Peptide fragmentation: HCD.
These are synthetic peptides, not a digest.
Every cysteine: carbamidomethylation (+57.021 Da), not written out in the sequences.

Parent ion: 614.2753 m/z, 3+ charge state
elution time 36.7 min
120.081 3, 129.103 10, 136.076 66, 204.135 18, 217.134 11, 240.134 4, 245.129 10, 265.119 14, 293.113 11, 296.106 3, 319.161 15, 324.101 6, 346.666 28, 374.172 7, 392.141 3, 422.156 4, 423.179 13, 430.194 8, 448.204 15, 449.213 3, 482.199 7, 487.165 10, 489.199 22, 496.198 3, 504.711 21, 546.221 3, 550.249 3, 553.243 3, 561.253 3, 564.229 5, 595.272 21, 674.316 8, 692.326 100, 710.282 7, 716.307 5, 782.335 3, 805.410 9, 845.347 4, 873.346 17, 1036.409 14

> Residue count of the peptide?
14 residues long.

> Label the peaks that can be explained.
120.081 (imm(F)), 129.103 (y1-H2O), 136.076 (imm(Y)), 204.135 (y2), 217.134 (int(PF-CO)), 245.129 (int(PF)), 265.119 (a2), 293.113 (b2), 296.106 (int(CY-CO)), 319.161 (y3), 324.101 (int(CY)), 346.666 (y6 2+), 374.172 (int(PFE)), 422.156 (b3), 430.194 (y4-H2O), 448.204 (y4), 487.165 (int(CYY)), 489.199 (int(PFED)), 546.221 (int(PFEDG)), 550.249 (b4), 595.272 (y5), 674.316 (y6-H2O), 692.326 (y6), 710.282 (b5), 805.410 (y7), 845.347 (a6), 873.346 (b6), 1036.409 (b7)

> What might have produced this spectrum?
YEEKCYYLPFEDGK
ID confidence: secure, 99%

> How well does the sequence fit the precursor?
By calculation the m/z is 614.2748, which means an error of +0.8 ppm.